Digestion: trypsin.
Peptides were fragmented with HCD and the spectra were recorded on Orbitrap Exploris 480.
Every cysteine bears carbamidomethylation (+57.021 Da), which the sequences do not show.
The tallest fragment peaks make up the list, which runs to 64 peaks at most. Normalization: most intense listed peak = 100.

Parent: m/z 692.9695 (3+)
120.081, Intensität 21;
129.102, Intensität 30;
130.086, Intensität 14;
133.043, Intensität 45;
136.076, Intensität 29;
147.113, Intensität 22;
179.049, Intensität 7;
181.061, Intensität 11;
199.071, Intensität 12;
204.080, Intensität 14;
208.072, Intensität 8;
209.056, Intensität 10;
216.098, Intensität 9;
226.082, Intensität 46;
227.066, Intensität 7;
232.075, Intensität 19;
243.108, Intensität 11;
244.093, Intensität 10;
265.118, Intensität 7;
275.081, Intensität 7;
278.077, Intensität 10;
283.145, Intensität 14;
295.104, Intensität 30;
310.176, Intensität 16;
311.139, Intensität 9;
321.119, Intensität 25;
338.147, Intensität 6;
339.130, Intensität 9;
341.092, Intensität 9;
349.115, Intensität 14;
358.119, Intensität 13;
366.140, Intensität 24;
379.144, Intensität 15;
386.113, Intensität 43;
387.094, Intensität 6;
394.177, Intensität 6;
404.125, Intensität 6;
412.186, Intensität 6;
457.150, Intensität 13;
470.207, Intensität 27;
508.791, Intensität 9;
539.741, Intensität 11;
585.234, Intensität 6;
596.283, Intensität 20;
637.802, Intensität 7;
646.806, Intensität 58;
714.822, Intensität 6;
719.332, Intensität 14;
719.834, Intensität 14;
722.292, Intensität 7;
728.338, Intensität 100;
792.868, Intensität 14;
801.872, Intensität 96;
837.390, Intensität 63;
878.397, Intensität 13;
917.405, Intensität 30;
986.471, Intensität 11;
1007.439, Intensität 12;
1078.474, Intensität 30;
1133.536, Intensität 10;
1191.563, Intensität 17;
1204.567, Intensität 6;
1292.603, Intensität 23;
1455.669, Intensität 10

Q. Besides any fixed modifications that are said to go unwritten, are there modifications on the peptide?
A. No modifications to list.

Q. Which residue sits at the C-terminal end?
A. Lysine (K)

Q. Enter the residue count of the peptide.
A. Peptide length = 16 residues.

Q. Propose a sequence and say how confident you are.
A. ENCAFYTLAERHDCYK
How sure: very high

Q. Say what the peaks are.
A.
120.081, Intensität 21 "imm(F)";
129.102, Intensität 30 "y1-18";
130.086, Intensität 14 "y1-17";
133.043, Intensität 45 "imm(C(cam))";
136.076, Intensität 29 "imm(Y)";
147.113, Intensität 22 "y1";
179.049, Intensität 7 "unassigned";
181.061, Intensität 11 "unassigned";
199.071, Intensität 12 "unassigned";
204.080, Intensität 14 "int(CA-28)";
208.072, Intensität 8 "unassigned";
209.056, Intensität 10 "unassigned";
216.098, Intensität 9 "a2";
226.082, Intensität 46 "b2-18";
227.066, Intensität 7 "b2-17";
232.075, Intensität 19 "int(CA)";
243.108, Intensität 11 "unassigned";
244.093, Intensität 10 "b2";
265.118, Intensität 7 "int(YT)";
275.081, Intensität 7 "int(NC)";
278.077, Intensität 10 "unassigned";
283.145, Intensität 14 "int(FY-28)";
295.104, Intensität 30 "unassigned";
310.176, Intensität 16 "y2";
311.139, Intensität 9 "int(FY)";
321.119, Intensität 25 "unassigned";
338.147, Intensität 6 "unassigned";
339.130, Intensität 9 "unassigned";
341.092, Intensität 9 "unassigned";
349.115, Intensität 14 "unassigned";
358.119, Intensität 13 "unassigned";
366.140, Intensität 24 "unassigned";
379.144, Intensität 15 "int(CAF)";
386.113, Intensität 43 "b3-18";
387.094, Intensität 6 "b3-17";
394.177, Intensität 6 "int(FYT-18)";
404.125, Intensität 6 "b3";
412.186, Intensität 6 "int(FYT)";
457.150, Intensität 13 "b4-18";
470.207, Intensität 27 "y3";
508.791, Intensität 9 "unassigned";
539.741, Intensität 11 "y8^2";
585.234, Intensität 6 "y4";
596.283, Intensität 20 "y9^2";
637.802, Intensität 7 "y10-18^2";
646.806, Intensität 58 "y10^2";
714.822, Intensität 6 "unassigned";
719.332, Intensität 14 "y11-18^2";
719.834, Intensität 14 "y11-18^2+i";
722.292, Intensität 7 "y5";
728.338, Intensität 100 "y11^2";
792.868, Intensität 14 "y12-18^2";
801.872, Intensität 96 "y12^2";
837.390, Intensität 63 "y13^2";
878.397, Intensität 13 "y6";
917.405, Intensität 30 "y14^2";
986.471, Intensität 11 "unassigned";
1007.439, Intensität 12 "y7";
1078.474, Intensität 30 "y8";
1133.536, Intensität 10 "unassigned";
1191.563, Intensität 17 "y9";
1204.567, Intensität 6 "unassigned";
1292.603, Intensität 23 "y10";
1455.669, Intensität 10 "y11"

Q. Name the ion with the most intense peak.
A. The m/z 728.338 peak is y11^2, meaning the last 11 residues (YTLAERHDCYK), charge 2+.